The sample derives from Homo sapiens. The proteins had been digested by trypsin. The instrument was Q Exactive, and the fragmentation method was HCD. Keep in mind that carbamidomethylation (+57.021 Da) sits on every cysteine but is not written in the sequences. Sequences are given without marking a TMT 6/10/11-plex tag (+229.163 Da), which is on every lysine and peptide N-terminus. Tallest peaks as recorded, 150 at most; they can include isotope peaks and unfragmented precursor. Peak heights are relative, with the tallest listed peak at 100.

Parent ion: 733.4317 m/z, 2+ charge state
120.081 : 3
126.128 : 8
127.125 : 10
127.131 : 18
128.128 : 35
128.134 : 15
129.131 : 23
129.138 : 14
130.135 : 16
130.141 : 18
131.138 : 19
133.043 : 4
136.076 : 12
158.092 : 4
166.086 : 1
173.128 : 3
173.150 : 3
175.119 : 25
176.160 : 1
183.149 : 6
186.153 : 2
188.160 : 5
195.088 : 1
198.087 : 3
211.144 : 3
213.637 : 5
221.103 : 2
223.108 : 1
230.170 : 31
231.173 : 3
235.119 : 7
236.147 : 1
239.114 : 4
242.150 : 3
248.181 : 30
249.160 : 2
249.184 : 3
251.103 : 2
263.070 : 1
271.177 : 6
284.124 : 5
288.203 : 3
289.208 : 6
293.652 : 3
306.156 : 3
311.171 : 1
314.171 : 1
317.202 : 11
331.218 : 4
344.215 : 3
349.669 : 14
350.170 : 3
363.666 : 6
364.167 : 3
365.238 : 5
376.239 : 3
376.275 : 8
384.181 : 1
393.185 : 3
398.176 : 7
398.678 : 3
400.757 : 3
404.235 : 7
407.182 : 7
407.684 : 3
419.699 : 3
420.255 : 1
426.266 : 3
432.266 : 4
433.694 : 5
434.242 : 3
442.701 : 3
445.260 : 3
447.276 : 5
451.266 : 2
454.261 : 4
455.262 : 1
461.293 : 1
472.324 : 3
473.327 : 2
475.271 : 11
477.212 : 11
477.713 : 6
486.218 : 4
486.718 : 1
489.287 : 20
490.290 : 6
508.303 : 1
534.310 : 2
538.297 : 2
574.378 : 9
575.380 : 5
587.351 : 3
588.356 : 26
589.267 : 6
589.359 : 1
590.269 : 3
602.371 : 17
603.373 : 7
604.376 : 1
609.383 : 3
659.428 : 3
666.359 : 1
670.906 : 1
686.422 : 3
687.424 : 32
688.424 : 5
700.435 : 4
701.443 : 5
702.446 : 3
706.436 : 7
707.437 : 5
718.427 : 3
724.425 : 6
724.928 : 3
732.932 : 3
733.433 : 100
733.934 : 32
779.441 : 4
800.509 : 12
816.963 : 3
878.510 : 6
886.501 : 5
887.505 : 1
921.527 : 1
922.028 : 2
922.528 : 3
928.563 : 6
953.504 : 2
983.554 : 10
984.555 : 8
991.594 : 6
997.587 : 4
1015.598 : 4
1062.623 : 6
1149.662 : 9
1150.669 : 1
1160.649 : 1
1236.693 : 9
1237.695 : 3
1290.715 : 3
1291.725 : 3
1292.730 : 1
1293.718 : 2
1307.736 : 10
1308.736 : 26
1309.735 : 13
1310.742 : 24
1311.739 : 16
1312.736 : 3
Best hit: SSALVIQSYIR (confidence 0.99)
PTMs: only the fixed ones
Precursor mass error: -1.0 ppm
Intensity explained: 53%
Cleavages seen: 10 of 10
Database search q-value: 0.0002
Source protein: Unconventional myosin-Ib (MYO1B, O43795)
Measured neutral mass: 1464.849 Da
Order taken from the database: none
Fragment annotation:
p++ 733.433
reporter 128.128
b5+ 687.424
p++ M+1 733.934
tag ion 230.170
b4+ 588.356
y1+ 175.119
reporter 129.131
reporter 131.138
reporter 127.131
reporter 130.141
reporter 130.135
reporter 128.134
reporter 129.138
b6+ 800.509
immonium Y 136.076
b3+ 475.271
b1+ 317.202
reporter 127.125
y10+ 1149.662
reporter 126.128
b2+ 404.235
a1+ 289.208
p-H2O++ 724.425
b7+ 928.563
y9+ 1062.623
y7+ 878.510
y8+ 991.594
y2-NH3+ 271.177
a3+ 447.276
b5+ M+1 688.424
b8+ 1015.598
y1-NH3+ 158.092
y6+ 779.441
b8-H2O+ 997.587
tag ion M+1 231.173
y2+ 288.203
p-H2O++ M+1 724.928
a2+ 376.239
y3-NH3+ 434.242
a5+ 659.428
y4+ 538.297
y3+ 451.266
y5+ 666.359
b4+ M+1 589.359
b9-H2O+ 1160.649
y10+ M+1 1150.669